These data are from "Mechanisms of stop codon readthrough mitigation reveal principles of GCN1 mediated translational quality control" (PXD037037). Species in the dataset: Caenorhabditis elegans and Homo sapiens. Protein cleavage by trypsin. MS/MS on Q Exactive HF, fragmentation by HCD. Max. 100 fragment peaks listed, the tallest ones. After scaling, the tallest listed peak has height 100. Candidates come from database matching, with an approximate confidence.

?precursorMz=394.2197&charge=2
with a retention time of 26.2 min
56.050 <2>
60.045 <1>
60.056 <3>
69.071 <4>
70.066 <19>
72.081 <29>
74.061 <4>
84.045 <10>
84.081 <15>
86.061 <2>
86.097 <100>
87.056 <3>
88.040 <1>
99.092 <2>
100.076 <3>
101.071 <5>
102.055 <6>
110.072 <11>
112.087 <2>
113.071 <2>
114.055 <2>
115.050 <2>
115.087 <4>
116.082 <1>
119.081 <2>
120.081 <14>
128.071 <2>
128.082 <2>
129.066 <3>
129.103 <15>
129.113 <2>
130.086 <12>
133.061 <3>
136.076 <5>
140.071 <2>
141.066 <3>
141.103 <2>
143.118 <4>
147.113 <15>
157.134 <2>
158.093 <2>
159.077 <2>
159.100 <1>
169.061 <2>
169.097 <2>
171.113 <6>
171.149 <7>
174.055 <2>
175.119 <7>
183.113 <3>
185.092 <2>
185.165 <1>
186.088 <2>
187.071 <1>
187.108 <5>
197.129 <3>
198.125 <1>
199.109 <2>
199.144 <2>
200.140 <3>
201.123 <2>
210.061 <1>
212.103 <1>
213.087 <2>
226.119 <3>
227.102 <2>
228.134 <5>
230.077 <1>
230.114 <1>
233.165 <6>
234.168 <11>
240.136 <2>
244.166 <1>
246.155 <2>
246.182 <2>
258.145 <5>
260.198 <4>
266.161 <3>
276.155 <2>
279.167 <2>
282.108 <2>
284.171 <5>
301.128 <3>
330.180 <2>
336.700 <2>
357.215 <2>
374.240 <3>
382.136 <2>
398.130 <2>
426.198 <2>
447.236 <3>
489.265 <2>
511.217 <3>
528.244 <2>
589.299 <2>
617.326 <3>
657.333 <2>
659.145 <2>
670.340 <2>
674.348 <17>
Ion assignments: 147.11: y1; 260.20: y2; 374.24: y3; 489.27: y4; 617.33: y6; 674.35: y7; 171.11: b2; 228.13: b3; 528.24: b6; 129.10: y1-H2O; 130.09: y1-NH3; 357.22: y3-NH3; 511.22: b6-NH3; 143.12: a2; 200.14: a3; 186.09: internal GGA; 84.08: immonium K-NH3; 86.10: immonium L/I; 87.06: immonium N; 88.04: immonium D
Top hit: IGGADNLK - confident
Chemical formula: C33H58N10O12; Precursor error: +1.6 ppm; Bond coverage: 7 of 7; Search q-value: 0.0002; Organism: Caenorhabditis elegans; Stretches of unproven order: none